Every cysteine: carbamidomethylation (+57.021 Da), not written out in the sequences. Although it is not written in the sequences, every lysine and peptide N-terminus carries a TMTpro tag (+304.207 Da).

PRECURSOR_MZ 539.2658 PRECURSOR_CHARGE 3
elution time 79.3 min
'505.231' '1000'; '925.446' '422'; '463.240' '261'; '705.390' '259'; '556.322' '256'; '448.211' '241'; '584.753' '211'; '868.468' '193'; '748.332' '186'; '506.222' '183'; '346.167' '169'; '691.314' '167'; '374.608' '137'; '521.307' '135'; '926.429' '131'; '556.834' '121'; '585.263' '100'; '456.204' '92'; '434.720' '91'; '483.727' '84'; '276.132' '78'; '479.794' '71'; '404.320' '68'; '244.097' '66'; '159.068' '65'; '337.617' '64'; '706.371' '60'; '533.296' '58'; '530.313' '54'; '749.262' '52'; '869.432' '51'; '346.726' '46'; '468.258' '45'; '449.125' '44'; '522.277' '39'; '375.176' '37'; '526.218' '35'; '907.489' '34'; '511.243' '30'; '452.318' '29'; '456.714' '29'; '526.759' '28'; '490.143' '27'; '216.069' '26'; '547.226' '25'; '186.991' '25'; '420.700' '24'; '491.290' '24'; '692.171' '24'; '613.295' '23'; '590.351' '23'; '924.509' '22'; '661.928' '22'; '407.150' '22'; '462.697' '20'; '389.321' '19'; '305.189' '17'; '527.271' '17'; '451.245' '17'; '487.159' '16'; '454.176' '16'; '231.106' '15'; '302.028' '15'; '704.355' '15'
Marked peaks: 346.167 is y(6)^2 | 448.211 is y(4) | 456.204 is y(8)^2 | 505.231 is y(5) | 590.351 is b(2) | 691.314 is y(6) | 705.390 is b(3) | 748.332 is y(7) | 868.468 is b(4) | 907.489 is b(5)-H2O | 925.446 is b(5)
Suggested sequence: VWDYGWGGDTR
Confidence: firm
Monoisotopic mass: 1614.7751 Da
Mass error: +0.3 ppm
Bond coverage: 6 of 10
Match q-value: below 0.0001
Precursor neutral mass: 1614.776 Da
Stretches of unproven order: V1-W2, G8-R11

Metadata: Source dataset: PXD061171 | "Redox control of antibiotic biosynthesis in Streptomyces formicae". Source species: Streptomyces formicae. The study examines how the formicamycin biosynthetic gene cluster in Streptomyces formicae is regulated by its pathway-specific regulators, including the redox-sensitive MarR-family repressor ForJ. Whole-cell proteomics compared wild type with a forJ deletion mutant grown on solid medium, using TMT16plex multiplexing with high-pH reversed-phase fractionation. The sample: material: whole-cell biomass; medium: SFM agar; time: 5 days growth. enzyme=trypsin. Which instrument and fragmentation? Orbitrap Eclipse and CID.